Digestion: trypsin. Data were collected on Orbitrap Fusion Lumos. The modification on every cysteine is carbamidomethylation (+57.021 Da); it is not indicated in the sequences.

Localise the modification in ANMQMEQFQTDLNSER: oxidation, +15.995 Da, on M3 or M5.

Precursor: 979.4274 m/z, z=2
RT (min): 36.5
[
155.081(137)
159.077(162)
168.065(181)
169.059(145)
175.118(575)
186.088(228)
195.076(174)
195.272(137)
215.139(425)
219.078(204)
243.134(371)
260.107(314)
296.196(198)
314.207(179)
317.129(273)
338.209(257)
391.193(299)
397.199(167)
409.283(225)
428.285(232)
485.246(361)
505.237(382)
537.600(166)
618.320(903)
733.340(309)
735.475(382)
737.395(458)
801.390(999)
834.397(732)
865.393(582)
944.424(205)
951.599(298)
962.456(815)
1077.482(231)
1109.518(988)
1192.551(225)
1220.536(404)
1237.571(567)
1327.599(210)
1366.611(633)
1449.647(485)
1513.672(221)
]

M5 carries the modification: ANMQM(ox)EQFQTDLNSER. Fits M5, not M3: b3+ at 317.129 and y12+ at 1513.672.

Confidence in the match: very high
Fragment ions:
175.12 y1+
391.19 y3+
505.24 y4+
618.32 y5+
733.34 y6+
834.40 y7+
962.46 y8+
1109.52 y9+
1237.57 y10+
1366.61 y11+
1513.67 y12+
186.09 b2+
317.13 b3+
1220.54 y10-NH3+
169.06 b2-NH3+
260.11 internal-MQ